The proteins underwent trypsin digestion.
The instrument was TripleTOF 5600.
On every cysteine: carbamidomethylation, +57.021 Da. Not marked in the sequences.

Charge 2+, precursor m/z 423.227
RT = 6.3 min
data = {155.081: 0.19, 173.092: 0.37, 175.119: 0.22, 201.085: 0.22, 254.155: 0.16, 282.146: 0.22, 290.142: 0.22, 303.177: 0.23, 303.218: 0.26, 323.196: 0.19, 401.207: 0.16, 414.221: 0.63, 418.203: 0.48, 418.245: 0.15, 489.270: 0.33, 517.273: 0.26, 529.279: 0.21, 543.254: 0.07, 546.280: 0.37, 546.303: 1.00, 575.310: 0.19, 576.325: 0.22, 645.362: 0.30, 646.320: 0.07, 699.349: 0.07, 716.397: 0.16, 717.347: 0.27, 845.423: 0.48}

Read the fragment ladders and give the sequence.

The precursor at m/z 423.227 with charge 2+ has a neutral mass of 844.439 Da.

y-ion series, C-terminus onward, starting at 19.018 (water plus a proton):
y2 303.218: +284.200 = possibly K + R (order not shown)
y3 418.245: +115.027 = D
y4 489.270: +71.025 = A
y5 546.303: +57.033 = G
y6 645.362: +99.059 = V
y7 716.397: +71.035 = A
Beyond the last y ion, up to the whole peptide (MH+): 129.05 = E

b ladder as read from the N-terminus, with a proton (1.007) as the base:
b2 201.085: +200.078 = possibly A + E (order not shown)
b 543.254: +342.169 = possibly R + W (order not shown)
b 699.349: +156.095 = R
Gap from the last b ion to MH+ - H2O: 128.09 = K

The peptide in the match is EAVGADRK, at 844.440 Da by calculation.

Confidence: 99%
Assignments: 303.218: y2+, 418.245: y3+, 489.270: y4+, 546.303: y5+, 645.362: y6+, 323.196: y6++, 716.397: y7+, 201.085: b2+, 543.254: b6+, 699.349: b7+, 401.207: y3-NH3+, 529.279: y5-NH3+, 282.146: b3-H2O+, 173.092: a2+, 414.221: precursor-H2O++